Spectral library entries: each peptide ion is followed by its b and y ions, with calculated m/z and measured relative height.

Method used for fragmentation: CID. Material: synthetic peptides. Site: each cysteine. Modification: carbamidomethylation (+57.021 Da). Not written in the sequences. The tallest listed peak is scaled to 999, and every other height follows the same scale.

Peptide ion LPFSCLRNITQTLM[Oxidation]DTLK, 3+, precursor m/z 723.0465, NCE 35
211.1441 32 b2
260.1969 16 y2
358.2125 32 b3
361.2445 64 y3
437.7338 16 b7^2+
445.2445 16 b4
476.2715 32 y4
483.2522 16 y8^2+
494.7553 97 b8^2+
533.7761 48 y9^2+
551.2973 161 b9^2+
590.3181 48 y10^2+
601.8212 97 b10^2+
605.2752 48 b5
623.3069 145 y5
647.3396 113 y11^2+
665.8505 177 b11^2+
716.3743 32 b12^2+
736.3909 113 y6
772.9163 97 b13^2+
781.9322 129 y13^2+
837.4387 226 y7
846.4340 48 b14^2+
861.9475 161 y14^2+
874.4604 48 b7
903.9475 97 b15^2+
905.4635 644 y15^2+
954.4713 81 b16^2+
965.4972 145 y8
978.9977 999 y16^2+
988.5033 64 b8
1011.0134 32 b17^2+
1027.5240 306 y17^2+
1066.5449 161 y9
1101.5874 64 b9
1202.6350 48 b10

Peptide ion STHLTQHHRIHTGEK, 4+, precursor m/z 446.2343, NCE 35
147.1128 30 y1
189.0870 50 b2
326.1459 80 b3
333.1768 10 y3
366.8566 20 b9^3+
372.2003 80 y9^3+
403.2012 60 b7^2+
414.8865 20 y10^3+
420.7379 80 y7^2+
434.2245 210 y4
439.2299 50 b4
471.7307 10 b8^2+
483.9201 100 b12^3+
486.2638 290 y12^3+
489.2674 250 y8^2+
502.9273 10 b13^3+
531.9501 999 y13^3+
540.2776 130 b5
545.9415 320 b14^3+
549.7812 20 b9^2+
557.7969 80 y9^2+
565.6326 30 y14^3+
571.2834 10 y5
621.8262 20 y10^2+
668.3362 20 b6
672.3500 60 y11^2+
728.8920 20 y12^2+

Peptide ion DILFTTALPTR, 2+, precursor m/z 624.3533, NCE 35
229.1183 40 b2
276.1666 10 y2
342.2024 140 b3
373.2194 999 y3
486.3035 739 y4
489.2708 270 b4
510.2979 80 y9^2+
557.3406 380 y5
566.8398 10 y10^2+
590.3184 120 b5
658.3882 430 y6
691.3661 90 b6
759.4359 689 y7
762.4033 390 b7
875.4873 509 b8
906.5043 300 y8
972.5400 10 b9
1019.5884 130 y9
1073.5878 20 b10

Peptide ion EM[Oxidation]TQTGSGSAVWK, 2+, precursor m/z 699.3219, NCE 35
277.0853 70 b2
333.1921 699 y2
378.1329 30 b3
432.2605 190 y3
503.2976 170 y4
506.1915 40 b4
510.7591 30 y10^2+
561.2829 170 y11^2+
590.3297 260 y5
607.2392 50 b5
634.8006 20 y12^2+
647.3511 509 y6
664.2607 40 b6
734.3832 320 y7
751.2927 20 b7
791.4046 999 y8
892.4523 889 y9
895.3462 20 b9
966.3833 20 b10
1020.5109 130 y10
1065.4517 110 b11
1121.5586 250 y11
1251.5310 50 b12

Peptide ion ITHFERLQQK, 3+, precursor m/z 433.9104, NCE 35
215.1390 60 b2
336.7112 10 y5^2+
352.1979 20 b3
401.2325 30 y6^2+
474.7667 200 y7^2+
513.2800 20 b8^2+
543.2961 999 y8^2+
577.3093 50 b9^2+
593.8200 270 y9^2+